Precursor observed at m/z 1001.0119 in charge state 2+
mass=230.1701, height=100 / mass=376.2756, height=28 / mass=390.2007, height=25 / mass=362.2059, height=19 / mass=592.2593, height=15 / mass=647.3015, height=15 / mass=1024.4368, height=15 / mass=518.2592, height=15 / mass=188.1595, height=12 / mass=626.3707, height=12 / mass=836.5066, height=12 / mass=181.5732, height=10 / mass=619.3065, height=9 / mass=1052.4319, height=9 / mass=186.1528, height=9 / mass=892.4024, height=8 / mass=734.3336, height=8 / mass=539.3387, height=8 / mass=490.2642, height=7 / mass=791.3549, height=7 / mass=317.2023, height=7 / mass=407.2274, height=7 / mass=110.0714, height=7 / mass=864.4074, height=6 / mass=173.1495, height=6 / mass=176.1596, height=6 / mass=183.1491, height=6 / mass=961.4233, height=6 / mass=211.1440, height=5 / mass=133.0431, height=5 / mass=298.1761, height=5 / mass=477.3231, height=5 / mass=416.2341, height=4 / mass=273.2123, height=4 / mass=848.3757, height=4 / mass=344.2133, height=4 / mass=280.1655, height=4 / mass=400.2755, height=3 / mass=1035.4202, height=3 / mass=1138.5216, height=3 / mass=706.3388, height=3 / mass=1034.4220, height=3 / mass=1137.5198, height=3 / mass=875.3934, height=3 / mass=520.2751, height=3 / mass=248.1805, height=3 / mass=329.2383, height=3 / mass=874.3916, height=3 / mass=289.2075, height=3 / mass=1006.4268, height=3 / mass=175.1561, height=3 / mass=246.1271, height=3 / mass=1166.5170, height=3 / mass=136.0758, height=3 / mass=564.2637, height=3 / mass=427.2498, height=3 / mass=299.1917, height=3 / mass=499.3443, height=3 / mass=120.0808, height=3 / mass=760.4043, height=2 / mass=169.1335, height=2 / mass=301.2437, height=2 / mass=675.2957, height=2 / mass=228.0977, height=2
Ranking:
- (tmt)-C(cam)QESGTC(cam)IPLSYK(tmt) (0.99)
Modifications: a TMT 6/10/11-plex tag on the N-terminus, carbamidomethylation on C1, carbamidomethylation on C7 and a TMT 6/10/11-plex tag on K13; Molecular formula: C80[13C]8H143N19[15N]2O27S2; Error: -1.0 ppm; Explained intensity: 66%; Bond coverage: 11 of 12; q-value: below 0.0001; Source protein: Sortilin-related receptor (Sorl1, O88307); Taxon: Mus musculus; Stretches of unproven order: P9-L10
Peak identities:
* 133.0431 = imm(C(cam))
* 136.0758 = imm(Y)
* 230.1701 = cleaved tag
* 280.1655 = int. PLS-H2O
* 298.1761 = int. PLS
* 362.2059 = a1
* 376.2756 = y1
* 390.2007 = b1
* 490.2642 = a2
* 518.2592 = b2
* 539.3387 = y2
* 619.3065 = a3
* 626.3707 = y3
* 647.3015 = b3
* 706.3388 = a4
* 734.3336 = b4
* 791.3549 = b5
* 836.5066 = y5
* 864.4074 = a6
* 874.3916 = b6-H2O
* 875.3934 = b6-H2O isotope
* 892.4024 = b6
* 1024.4368 = a7
* 1034.4220 = b7-H2O
* 1035.4202 = b7-H2O isotope
* 1052.4319 = b7

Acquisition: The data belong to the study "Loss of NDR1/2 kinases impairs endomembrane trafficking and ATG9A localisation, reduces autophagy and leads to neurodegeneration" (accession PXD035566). Sample: Mus musculus. Sample conditions: strain: C57BL/6J background; material: hippocampus; time: postnatal day 20; extract: total proteome (phospho-enrichment flow-through), high-pH reversed-phase fraction; tmt mix: 5 control and 5 Ndr1/2 double knockout hippocampi; fraction: high-pH fraction 4. Digestion of the proteins employed trypsin. Acquisition details: instrument Orbitrap Eclipse, fragmentation HCD.